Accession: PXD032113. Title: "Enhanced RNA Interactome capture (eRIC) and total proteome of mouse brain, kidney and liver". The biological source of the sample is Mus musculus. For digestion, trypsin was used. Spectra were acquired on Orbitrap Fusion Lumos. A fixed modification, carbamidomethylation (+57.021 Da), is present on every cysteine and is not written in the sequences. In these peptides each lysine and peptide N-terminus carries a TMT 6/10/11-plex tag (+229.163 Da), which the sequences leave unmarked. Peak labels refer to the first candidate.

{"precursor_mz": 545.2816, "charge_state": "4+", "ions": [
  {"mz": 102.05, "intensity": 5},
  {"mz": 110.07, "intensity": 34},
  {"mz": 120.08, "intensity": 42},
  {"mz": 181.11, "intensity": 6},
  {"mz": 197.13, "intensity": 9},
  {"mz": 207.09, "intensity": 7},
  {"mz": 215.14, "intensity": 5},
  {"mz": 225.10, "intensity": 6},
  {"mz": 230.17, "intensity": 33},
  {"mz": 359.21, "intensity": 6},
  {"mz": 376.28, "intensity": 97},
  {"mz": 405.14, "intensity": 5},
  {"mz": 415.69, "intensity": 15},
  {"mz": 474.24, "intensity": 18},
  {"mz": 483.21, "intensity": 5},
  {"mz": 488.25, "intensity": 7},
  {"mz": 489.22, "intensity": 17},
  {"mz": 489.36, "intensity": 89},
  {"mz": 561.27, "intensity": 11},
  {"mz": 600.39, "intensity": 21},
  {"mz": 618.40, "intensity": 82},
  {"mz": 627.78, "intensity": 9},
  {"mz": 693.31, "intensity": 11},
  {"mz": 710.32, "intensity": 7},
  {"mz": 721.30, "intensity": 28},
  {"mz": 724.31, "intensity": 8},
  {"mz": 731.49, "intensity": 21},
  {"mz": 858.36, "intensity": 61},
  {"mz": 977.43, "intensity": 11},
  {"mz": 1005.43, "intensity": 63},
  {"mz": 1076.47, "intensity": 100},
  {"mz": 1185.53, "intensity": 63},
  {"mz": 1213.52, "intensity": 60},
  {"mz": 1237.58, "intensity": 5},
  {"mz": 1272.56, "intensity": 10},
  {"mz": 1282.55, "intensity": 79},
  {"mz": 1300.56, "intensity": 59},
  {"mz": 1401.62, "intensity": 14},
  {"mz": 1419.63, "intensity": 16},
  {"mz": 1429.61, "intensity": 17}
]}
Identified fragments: {"y1": 376.28, "y2": 489.36, "y3": 618.40, "y4": 731.49, "b1": 359.21, "b2": 474.24, "b3": 561.27, "b4": 721.30, "b5": 858.36, "b6": 1005.43, "b7": 1076.47, "b8": 1213.52, "b9": 1300.56, "b10++": 724.31, "b10+++": 483.21, "y3-H2O": 600.39, "b9-H2O": 1282.55, "b10-H2O": 1429.61, "a4": 693.31, "a6": 977.43, "a8": 1185.53, "a9": 1272.56, "HS-H2O internal": 207.09, "HS internal": 225.10, "immonium E": 102.05, "immonium H": 110.07, "immonium F": 120.08, "intact tag": 230.17}
Possible peptides: {"EDSCHFAHSFIELK": "99%"}
Modified residues: only the fixed ones
Chemical formula: C92[13C]8H150N22[15N]2O28S
Precursor error: -0.4 ppm
Matched intensity: 90%
Cleavages seen: 13 of 13
Order taken from the database: none